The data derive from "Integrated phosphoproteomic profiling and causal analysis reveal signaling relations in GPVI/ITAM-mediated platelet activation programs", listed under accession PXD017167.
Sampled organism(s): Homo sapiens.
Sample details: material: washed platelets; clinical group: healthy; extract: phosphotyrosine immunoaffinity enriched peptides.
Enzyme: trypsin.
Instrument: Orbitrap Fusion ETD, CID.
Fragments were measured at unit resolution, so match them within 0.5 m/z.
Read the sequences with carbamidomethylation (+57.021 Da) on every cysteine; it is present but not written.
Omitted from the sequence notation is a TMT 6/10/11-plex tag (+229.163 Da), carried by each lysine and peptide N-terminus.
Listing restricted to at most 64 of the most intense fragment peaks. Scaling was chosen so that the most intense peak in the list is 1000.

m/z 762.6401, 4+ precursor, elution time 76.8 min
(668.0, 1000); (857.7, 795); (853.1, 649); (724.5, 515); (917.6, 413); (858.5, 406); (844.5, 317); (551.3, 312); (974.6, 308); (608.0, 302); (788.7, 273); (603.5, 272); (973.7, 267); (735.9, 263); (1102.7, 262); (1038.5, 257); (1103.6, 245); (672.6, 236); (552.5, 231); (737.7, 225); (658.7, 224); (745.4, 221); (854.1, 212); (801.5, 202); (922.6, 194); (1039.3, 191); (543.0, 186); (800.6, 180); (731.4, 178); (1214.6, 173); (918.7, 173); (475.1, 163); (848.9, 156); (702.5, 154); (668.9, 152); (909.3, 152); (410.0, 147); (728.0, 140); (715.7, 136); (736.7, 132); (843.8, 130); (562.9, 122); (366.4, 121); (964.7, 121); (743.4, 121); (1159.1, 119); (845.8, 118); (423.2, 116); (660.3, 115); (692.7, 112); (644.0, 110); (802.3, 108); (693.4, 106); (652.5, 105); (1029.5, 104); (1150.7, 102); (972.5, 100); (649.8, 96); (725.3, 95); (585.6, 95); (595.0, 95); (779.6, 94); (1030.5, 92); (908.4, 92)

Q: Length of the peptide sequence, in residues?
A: Peptide length = 21 residues.

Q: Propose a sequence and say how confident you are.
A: {"MQQNIQELEEQLEEEESARQK": "high"}

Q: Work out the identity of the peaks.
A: y9²⁺ at 668.0 | b12²⁺ at 857.7 | y12²⁺ at 853.1 | y10²⁺ at 724.5 | y13²⁺ at 917.6 | b5 at 844.5 | b7²⁺ at 551.3 | b8²⁺ at 608.0 | y11²⁺ at 788.7 | y8²⁺ at 603.5 | y16²⁺ at 1102.7 | y15²⁺ at 1038.5 | y4 or b4 at 731.4 | b8 at 1214.6 | y5²⁺ at 410.0 | b10-H2O²⁺ at 728.0 | y4²⁺ or b4²⁺ at 366.4 | y17²⁺ or b17²⁺ at 1159.1 | y3 at 660.3 | b6 at 972.5

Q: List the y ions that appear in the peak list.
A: y3, y5, y8, y9, y10, y11, y12, y13, y15 and y16.

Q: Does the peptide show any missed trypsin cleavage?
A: 1, C-terminal to R19.

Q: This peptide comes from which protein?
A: Myosin-9 (MYH9, P35579), residues 941 to 961.

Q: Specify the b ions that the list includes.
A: b5, b6, b7, b8 and b12.